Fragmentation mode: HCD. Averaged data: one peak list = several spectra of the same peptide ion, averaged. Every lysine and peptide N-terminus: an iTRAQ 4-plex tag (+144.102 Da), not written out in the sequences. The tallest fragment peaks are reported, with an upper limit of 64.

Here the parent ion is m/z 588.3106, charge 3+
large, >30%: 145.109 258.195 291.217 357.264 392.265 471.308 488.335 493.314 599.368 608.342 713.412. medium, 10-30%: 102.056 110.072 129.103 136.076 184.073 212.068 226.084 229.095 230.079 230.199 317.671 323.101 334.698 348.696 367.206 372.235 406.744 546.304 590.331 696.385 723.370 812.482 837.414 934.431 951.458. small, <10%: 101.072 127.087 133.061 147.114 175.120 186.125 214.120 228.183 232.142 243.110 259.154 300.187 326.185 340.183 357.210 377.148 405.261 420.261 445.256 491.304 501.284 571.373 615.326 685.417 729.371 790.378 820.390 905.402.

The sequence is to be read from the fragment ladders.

Precursor m/z = 588.3106, charge = 3+, neutral mass = 1761.910 Da.

For the y series, read from the C-terminus and start from water plus a proton (19.018):
y1 291.217: +272.199 = K(+144.10)
y2 392.265: +101.048 = T
y3 493.314: +101.049 = T
y4 608.342: +115.028 = D
y5 723.370: +115.028 = D
y6 837.414: +114.044 = N
y7 951.458: +114.044 = N
End of the y ladder to MH+: 811.46 = residues not identified by this step

Reading from the N-terminal end, the b series starts at a proton (1.007):
b1 258.195: +257.188 = L/I with the terminal +144.10
b2 357.264: +99.069 = V
b3 471.308: +114.044 = N
b4 599.368: +128.060 = Q
b5 713.412: +114.044 = N
b6 812.482: +99.070 = V

The matching sequence is IVNQNVNNDDTTK, which has a calculated mass of 1761.910 Da. The masses do not tell L from I, so that choice is not read from the ladders.

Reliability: 0.99
Annotation: y1 (291.217); y2 (392.265); y3 (493.314); y4 (608.342); y5 (723.370); y6 (837.414); y7 (951.458); b1 (258.195); b2 (357.264); b3 (471.308); b4 (599.368); b5 (713.412); b6 (812.482); y4-18 (590.331); y6-17 (820.390); y7-17 (934.431); b5-17 (696.385); a1 (230.199); a4 (571.373); a5 (685.417); int. VN-28 (186.125); int. VN (214.120); int. NN (229.095); int. ND (230.079); int. NQ (243.110); immonium Q (101.072); whole tag (145.109)